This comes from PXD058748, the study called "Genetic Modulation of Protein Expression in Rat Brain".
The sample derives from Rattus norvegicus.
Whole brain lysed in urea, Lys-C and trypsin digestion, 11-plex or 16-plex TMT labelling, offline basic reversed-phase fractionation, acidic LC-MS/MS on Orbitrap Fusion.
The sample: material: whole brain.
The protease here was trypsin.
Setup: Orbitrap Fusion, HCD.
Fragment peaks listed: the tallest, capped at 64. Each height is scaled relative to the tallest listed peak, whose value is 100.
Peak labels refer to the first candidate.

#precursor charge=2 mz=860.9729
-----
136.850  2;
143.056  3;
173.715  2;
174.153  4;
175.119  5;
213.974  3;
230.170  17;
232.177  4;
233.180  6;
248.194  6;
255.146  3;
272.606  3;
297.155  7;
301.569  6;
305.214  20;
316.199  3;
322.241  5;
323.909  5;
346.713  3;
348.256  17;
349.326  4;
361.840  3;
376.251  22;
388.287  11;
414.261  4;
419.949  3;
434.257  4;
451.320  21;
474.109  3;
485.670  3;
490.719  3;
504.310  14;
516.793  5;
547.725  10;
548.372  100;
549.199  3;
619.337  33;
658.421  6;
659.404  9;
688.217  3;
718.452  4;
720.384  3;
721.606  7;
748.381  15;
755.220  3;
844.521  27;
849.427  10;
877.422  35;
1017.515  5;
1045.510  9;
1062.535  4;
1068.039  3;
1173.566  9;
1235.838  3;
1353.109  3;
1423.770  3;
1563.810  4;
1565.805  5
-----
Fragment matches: 548.372 [y2+], 877.422 [b5+], 619.337 [b3+], 844.521 [y5+], 376.251 [b1+], 451.320 [y1+], 305.214 [tag ion], 348.256 [a1+], 748.381 [b4+], 504.310 [b2+], 849.427 [a5+], 1173.566 [b8+], 1045.510 [b7+], 659.404 [y3-NH3+], 297.155 [internal PAQ], 658.421 [y3-H2O+], 1017.515 [a7+], 720.384 [a4+]
Putative peptide: (tmtpro)-AQDEEPAQPK(tmtpro)
Assignment confidence: 99%
Mods: a TMTpro tag on the N-terminus and a TMTpro tag on K10
Monoisotopic mass: 1719.9289 Da
Error: +1.4 ppm
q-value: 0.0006
Taxon: Rattus norvegicus
Measured neutral mass: 1719.931 Da
Order not fixed by the main ion series: P6-A7